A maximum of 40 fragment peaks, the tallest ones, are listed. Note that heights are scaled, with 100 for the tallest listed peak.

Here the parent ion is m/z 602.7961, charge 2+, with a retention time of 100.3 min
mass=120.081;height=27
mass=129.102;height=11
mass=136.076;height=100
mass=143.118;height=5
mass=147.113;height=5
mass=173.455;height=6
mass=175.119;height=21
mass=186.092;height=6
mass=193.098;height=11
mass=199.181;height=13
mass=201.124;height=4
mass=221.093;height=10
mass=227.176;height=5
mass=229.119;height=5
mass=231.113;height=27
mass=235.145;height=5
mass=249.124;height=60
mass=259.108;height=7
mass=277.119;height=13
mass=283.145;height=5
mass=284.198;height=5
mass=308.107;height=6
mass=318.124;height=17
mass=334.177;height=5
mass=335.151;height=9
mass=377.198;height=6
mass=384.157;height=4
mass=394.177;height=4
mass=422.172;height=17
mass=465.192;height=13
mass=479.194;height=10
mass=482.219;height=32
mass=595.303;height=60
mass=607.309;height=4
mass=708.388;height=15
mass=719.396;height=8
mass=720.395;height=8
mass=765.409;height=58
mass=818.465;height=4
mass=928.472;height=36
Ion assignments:
175.12 → y1
335.15 → y2
482.22 → y3
595.30 → y4
708.39 → y5
765.41 → y6
928.47 → y7
277.12 → b2
318.12 → y2-NH3
465.19 → y3-NH3
259.11 → b2-H2O
422.17 → b3-H2O
479.19 → b4-H2O
249.12 → a2
193.10 → internal-YG-CO
199.18 → internal-II-CO
221.09 → internal-YG
227.18 → internal-II
284.20 → internal-GII
308.11 → internal-FC[Carbamidomethyl]
334.18 → internal-YGI
120.08 → imm. F
136.08 → imm. Y
Possible peptides:
1) EFYGIIFC[Carbamidomethyl]R, probability 99%
Formula: C57H81N13O14S
Theoretical neutral mass: 1203.5747 Da
Mass error: +2.5 ppm
Backbone bonds with an ion: 7 of 8
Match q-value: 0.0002
Protein: RNA helicase (HMPREF0397_1226, D5RDE1)
Protein's organism: Fusobacterium nucleatum
Precursor neutral mass: 1203.578 Da

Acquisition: Organism(s): Fusobacterium nucleatum subsp. nucleatum ATCC 23726. Conditions of this sample: strain: ATCC 23726; material: cells; genome: NZ_CP028109.1. For digestion, trypsin was used. The fragmentation method was HCD, and the measurements were made on Orbitrap Fusion.